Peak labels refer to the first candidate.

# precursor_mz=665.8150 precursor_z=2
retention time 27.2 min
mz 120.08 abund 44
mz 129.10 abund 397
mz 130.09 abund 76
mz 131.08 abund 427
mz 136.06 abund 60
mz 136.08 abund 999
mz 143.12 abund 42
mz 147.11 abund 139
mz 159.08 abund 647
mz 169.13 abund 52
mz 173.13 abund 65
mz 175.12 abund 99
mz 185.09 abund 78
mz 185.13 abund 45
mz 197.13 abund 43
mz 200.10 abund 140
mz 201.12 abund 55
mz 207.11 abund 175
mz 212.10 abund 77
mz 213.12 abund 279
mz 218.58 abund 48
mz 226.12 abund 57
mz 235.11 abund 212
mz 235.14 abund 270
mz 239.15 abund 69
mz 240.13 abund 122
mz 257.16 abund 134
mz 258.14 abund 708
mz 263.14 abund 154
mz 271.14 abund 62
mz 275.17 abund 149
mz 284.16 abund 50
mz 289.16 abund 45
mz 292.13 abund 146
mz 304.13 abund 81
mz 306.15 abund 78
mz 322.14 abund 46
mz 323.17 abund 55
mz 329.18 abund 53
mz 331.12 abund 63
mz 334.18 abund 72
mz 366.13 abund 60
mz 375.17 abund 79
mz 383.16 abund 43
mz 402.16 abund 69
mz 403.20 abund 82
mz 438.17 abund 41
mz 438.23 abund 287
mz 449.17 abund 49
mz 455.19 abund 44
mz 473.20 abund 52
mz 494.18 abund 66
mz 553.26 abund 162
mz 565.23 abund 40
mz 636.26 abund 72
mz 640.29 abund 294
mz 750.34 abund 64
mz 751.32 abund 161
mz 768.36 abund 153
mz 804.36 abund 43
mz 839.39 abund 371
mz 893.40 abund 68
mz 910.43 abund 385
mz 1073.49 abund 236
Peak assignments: y(1) at 147.11, y(2) at 275.17, y(3) at 438.23, y(4) at 553.26, y(5) at 640.29, y(6) at 768.36, y(7) at 839.39, y(8) at 910.43, y(9) at 1073.49, b(2) at 159.08, b(3) at 258.14, b(9) at 893.40, y(1)-H2O at 129.10, y(1)-NH3 at 130.09, y(2)-H2O at 257.16, y(6)-H2O at 750.34, y(6)-NH3 at 751.32, b(3)-H2O at 240.13, b(4)-H2O at 403.20, a(2) at 131.08, internal AQ at 200.10, internal YA-CO at 207.11, internal YA at 235.11, internal VY-CO at 235.14, internal VY at 263.14, internal AAQ at 271.14, internal YQ at 292.13, internal YAA at 306.15, internal QSD at 331.12, internal AVY at 334.18, internal SDY at 366.13, internal AQSD at 402.16, imm(Y) at 136.08
Candidate: SAVYAAQSDYQK
Confidence: 0.99
Not ruled out: none close
Modifications: none; Chemical formula: C58H87N15O21; Monoisotopic mass: 1329.6201 Da; Precursor error: -3.5 ppm; Intensity explained: 79%; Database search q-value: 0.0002; Precursor neutral mass: 1329.615 Da; Residues whose order the peaks leave open: S1-A2

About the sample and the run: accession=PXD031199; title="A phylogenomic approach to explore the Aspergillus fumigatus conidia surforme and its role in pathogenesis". Protease: trypsin. The instrument was Q Exactive HF.